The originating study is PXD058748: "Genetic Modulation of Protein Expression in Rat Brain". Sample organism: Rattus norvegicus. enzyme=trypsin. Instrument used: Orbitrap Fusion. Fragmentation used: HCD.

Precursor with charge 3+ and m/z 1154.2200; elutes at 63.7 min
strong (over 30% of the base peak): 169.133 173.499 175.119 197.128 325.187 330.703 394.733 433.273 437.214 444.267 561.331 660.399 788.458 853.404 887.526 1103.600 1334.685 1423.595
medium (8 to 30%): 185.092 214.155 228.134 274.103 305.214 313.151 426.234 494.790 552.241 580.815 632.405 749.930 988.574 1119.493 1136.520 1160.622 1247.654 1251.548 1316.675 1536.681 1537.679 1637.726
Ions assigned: int. PV-CO = 169.133; y1 = 175.119; int. SP = 185.092; int. PV = 197.128; int. QV = 228.134; int. TDG = 274.103; intact tag = 305.214; int. PVQ = 325.187; int. PVQT = 426.234; b1 = 433.273; y3 = 437.214; y4 = 552.241; b2 = 561.331; a3 = 632.405; b3 = 660.399; b4 = 788.458; y7 = 853.404; b5 = 887.526; b6 = 988.574; b7 = 1103.600; y10-CH4SO = 1136.520; b8 = 1160.622; b9 = 1247.654; y11-CH4SO = 1251.548; b10-H2O = 1316.675; b10 = 1334.685; y13-CH4SO = 1423.595; y14-CH4SO = 1536.681; y14-CH4SO 13C = 1537.679; y15-CH4SO = 1637.726
ID: [TMTpro]-QQVQVTDGSSPVQTTIGDDM[Oxidation]AESTLDFDR 99%
Chemical formula: C137[13C]7H231N37[15N]2O57S
Precursor mass error: +3.2 ppm
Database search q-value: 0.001
Protein: Protein piccolo (Pclo, Q9JKS6)
Taxon: Rattus norvegicus
Order not fixed by the main ion series: P11-E22, S23-L25, F27-D28